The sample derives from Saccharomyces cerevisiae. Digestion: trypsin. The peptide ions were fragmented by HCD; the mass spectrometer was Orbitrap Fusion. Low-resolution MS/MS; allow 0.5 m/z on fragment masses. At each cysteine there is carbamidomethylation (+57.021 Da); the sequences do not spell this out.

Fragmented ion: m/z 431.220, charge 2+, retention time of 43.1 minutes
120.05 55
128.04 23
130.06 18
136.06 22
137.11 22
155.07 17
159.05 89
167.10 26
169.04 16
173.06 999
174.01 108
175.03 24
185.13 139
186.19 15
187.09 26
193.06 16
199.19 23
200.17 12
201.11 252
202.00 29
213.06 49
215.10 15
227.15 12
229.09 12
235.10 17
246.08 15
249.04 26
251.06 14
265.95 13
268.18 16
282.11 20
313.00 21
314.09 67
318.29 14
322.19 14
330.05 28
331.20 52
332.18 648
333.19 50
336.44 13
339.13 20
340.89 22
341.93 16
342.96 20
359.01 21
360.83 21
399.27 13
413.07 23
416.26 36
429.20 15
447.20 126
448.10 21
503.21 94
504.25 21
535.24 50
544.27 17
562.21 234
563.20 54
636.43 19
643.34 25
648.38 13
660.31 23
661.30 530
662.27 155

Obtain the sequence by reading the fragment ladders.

The neutral mass of the precursor (m/z 431.220, 2+) is 860.425 Da.

y ions, from the C-terminus, starting at water plus a proton (19.018):
y(n) 185.13: +166.11 = an open gap
y(n) 332.18: +147.05 = F
y(n) 447.20: +115.02 = D
y(n) 562.21: +115.01 = D
y(n) 661.30: +99.09 = V
From: last y ion; to: whole peptide (MH+); difference: 200.13 = a gap that may be A + E, or L/I + S, or T + V (this step gives no order)

So far the sequence reads <200.13>VDDF<166.11>, with masses in place of the unread parts.

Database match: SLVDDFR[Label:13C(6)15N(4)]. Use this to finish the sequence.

SL weighs 200.116, for the gap of 200.13.
R[Label:13C(6)15N(4)] weighs 166.109, for the gap of 166.11.
The whole peptide comes to 860.427 Da, against 860.425 measured.

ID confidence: firm
Fragment ions:
120.05 Imm-F
167.10 y1-H2O
173.06 a2
185.13 y1
201.11 b2
314.09 y2-H2O
331.20 y5 2+
332.18 y2
447.20 y3
448.10 y3 isotope
562.21 y4
563.20 y4 isotope
643.34 y5-H2O
661.30 y5
662.27 y5 isotope